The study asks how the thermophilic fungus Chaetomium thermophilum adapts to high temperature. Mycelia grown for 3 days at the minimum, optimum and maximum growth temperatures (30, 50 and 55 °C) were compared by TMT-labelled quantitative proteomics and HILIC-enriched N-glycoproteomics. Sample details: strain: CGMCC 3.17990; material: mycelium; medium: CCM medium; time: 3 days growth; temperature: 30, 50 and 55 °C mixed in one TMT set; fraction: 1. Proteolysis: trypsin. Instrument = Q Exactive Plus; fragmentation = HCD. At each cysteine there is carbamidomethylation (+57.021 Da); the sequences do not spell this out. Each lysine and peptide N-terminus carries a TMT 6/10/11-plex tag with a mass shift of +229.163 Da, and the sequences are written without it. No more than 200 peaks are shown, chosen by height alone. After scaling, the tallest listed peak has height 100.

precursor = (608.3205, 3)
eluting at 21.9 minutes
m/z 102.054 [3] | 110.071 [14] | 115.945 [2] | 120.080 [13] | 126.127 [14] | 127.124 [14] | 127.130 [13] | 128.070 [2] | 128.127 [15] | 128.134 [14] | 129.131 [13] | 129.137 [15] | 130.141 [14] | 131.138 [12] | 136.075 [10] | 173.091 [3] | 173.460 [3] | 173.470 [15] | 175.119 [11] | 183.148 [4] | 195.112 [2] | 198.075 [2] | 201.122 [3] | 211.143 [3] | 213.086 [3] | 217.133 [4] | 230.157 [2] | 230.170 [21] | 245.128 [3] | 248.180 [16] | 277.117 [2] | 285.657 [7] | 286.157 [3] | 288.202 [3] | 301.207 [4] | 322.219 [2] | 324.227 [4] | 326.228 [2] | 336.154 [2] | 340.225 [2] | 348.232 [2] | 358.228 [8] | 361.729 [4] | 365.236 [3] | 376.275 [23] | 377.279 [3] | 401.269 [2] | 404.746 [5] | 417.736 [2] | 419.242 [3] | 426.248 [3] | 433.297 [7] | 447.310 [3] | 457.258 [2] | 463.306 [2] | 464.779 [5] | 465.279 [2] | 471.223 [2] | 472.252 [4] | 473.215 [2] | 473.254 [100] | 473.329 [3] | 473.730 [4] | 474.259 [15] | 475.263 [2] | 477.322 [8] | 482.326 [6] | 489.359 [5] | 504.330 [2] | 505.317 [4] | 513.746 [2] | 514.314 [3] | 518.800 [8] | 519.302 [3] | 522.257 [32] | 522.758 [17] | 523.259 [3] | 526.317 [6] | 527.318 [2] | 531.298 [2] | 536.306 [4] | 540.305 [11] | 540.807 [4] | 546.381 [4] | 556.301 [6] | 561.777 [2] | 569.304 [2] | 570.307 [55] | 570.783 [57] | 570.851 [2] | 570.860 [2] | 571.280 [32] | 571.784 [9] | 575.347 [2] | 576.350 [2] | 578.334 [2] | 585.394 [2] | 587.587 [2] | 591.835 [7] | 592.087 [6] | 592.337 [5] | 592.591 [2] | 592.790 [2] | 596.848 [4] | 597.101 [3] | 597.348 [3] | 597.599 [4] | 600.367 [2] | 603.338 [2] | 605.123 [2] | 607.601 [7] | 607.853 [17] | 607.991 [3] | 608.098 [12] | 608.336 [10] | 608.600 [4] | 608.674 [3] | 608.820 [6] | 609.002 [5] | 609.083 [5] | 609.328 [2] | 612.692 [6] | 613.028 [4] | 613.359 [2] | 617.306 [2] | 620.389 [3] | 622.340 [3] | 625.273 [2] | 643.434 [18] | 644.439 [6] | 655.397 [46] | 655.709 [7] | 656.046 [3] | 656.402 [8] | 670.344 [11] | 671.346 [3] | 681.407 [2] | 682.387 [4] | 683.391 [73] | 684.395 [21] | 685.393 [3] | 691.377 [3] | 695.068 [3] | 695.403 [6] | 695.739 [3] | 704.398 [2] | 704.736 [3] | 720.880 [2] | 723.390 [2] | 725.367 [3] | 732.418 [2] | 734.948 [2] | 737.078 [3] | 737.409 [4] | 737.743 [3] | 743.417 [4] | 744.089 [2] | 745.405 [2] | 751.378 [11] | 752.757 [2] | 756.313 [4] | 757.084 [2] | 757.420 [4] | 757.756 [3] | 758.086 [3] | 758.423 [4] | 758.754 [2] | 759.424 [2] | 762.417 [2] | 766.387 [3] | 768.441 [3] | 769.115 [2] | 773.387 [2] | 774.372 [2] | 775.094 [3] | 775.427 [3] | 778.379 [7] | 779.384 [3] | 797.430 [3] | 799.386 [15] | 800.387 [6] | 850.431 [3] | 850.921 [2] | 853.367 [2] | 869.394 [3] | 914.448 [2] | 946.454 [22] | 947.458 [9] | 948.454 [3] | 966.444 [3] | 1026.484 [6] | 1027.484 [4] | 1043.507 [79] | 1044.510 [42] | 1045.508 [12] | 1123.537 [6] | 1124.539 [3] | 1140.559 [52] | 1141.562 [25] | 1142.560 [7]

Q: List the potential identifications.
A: AGDPLPPFENHMIR, confident, 99%

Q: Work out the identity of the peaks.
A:
102.054,immonium E
110.071,immonium H
120.080,immonium F
126.127,reporter
127.124,reporter
127.130,reporter
128.127,reporter
128.134,reporter
129.131,reporter
129.137,reporter
130.141,reporter
131.138,reporter
175.119,y1
183.148,internal-PL-CO
195.112,internal-PP
211.143,internal-PL
213.086,internal-DP
217.133,internal-PF-CO
230.170,intact tag
245.128,internal-PF
277.117,internal-FE
288.202,y2
301.207,b1
358.228,b2
419.242,y3
471.223,internal-PPFE
473.254,b3
473.730,y7^2
474.259,b3 M+1
475.263,b3 M+2
513.746,y8-NH3^2
522.257,y8^2
522.758,y8^2 M+1
523.259,y8^2 M+2
556.301,y4
561.777,y9-H2O^2
570.307,b4
570.783,y9^2
571.280,y9^2 M+1
571.784,y9^2 M+2
625.273,internal-PFENH
655.397,a5
656.402,a5 M+1
670.344,y5
671.346,y5 M+1
683.391,b5
684.395,b5 M+1
685.393,b5 M+2
756.313,internal-PFENHM
799.386,y6
800.387,y6 M+1
946.454,y7
947.458,y7 M+1
948.454,y7 M+2
1026.484,y8-NH3
1027.484,y8-NH3 M+1
1043.507,y8
1044.510,y8 M+1
1045.508,y8 M+2
1123.537,y9-NH3
1124.539,y9-NH3 M+1
1140.559,y9
1141.562,y9 M+1
1142.560,y9 M+2

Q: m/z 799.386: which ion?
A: Peak m/z 799.386 -> y6: the last 6 residues (ENHMIR), charge 1+.

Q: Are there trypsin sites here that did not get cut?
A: Zero.